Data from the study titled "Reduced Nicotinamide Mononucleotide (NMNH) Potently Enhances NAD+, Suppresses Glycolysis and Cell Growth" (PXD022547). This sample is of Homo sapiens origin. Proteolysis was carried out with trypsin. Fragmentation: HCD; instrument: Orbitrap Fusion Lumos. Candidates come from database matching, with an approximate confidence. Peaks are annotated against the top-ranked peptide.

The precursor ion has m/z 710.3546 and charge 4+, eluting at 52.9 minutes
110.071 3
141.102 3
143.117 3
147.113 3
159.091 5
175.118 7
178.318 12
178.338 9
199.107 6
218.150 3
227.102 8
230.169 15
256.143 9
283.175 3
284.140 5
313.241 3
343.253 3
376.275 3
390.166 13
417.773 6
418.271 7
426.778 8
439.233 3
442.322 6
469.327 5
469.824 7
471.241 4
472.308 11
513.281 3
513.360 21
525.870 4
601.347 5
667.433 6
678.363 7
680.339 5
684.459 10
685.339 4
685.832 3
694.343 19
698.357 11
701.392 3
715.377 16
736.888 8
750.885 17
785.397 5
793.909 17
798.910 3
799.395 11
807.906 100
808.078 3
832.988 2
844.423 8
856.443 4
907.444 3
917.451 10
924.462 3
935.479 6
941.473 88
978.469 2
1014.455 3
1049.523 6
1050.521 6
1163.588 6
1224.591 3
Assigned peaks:
175.118 → y1 +R
439.233 → y3 +YT
715.377 → y5 +YI
844.423 → y6 +E
941.473 → y7 +P
471.241 → y7^2+
1224.591 → y9 +PW
472.308 → b2 +NK[TMT6plex]
601.347 → b3 +E
917.451 → b7
694.343 → b12^2+
750.885 → b13^2+ +L
807.906 → b14^2+ +N
856.443 → b15^2+ +P
698.357 → y5-17
785.397 → b6-17
685.339 → b12-18^2+
685.832 → b12-17^2+
798.910 → b14-18^2+
799.395 → b14-17^2+
199.107 → int(PE-28)
227.102 → int(PE)
256.143 → int(PW-28)
284.140 → int(PW)
390.166 → int(PEY)
159.091 → immonium W
230.169 → cleaved tag
Peptide: NK[TMT6plex]EGSGDGGRAELNPWPEYIYTR
Posterior probability: 99%
Calculated monoisotopic mass: 2837.3936 Da
Error: -1.5 ppm
Intensity explained: 65%
From protein: Threonine--tRNA ligase 1, cytoplasmic (TARS1, P26639)
Protein positions: 35-57
Precursor neutral mass: 2837.389 Da
Order not shown by the fragments: N1-K2, G4-D7, G8-E12, Y19-I20, Y21-T22